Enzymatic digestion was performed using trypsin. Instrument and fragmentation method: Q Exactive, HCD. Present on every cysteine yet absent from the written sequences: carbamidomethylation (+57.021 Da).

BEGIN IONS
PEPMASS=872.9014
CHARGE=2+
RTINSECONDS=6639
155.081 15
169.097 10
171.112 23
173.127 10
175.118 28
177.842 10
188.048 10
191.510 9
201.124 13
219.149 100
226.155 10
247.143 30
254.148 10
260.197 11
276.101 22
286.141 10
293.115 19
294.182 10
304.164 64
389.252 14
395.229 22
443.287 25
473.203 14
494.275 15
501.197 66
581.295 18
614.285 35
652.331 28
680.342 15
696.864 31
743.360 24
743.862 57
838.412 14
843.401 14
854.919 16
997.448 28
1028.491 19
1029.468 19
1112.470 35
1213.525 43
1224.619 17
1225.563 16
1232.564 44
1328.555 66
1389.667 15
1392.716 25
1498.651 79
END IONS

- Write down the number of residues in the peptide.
  Peptide length = 16 residues.

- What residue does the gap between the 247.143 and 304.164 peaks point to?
  Taking the difference yields 57.021, in agreement with glycine (G), residue mass 57.021.

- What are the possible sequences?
  FVGLDTDSEEAGETFK, probability 0.99

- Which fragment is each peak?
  {"294.182": "y2 +FK", "395.229": "y3 +T", "581.295": "y5 +GE", "652.331": "y6 +A", "997.448": "y9 +SEE", "1112.470": "y10 +D", "1213.525": "y11 +T", "1328.555": "y12 +D", "1498.651": "y14 +GL", "247.143": "b2 +FV", "304.164": "b3 +G", "219.149": "a2", "171.112": "int. GL", "286.141": "int. GLD"}

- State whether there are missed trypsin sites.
  No missed cleavages.

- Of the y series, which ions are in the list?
  y2, y3, y5, y6, y9, y10, y11, y12 and y14.

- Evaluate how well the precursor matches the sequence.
  Referenced to the computed m/z of 872.8992, the error is +2.5 ppm.

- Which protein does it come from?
  Glucosyl transferase I (rfaG, O67880), residues 226 to 241.